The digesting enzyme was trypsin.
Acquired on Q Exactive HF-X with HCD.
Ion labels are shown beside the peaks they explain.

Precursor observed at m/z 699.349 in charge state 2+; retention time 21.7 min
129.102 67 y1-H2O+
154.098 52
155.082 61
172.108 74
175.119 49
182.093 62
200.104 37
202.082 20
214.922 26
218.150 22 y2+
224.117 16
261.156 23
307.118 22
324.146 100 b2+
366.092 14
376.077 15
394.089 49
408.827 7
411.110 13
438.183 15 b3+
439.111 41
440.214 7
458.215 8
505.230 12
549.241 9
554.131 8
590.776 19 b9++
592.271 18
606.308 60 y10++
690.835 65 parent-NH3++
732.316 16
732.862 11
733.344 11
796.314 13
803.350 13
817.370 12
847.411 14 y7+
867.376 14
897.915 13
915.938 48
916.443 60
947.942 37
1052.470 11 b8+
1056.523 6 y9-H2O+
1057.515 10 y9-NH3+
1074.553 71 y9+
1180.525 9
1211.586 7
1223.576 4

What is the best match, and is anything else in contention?
WHNLSREEQAK
Confidence in the match: almost certain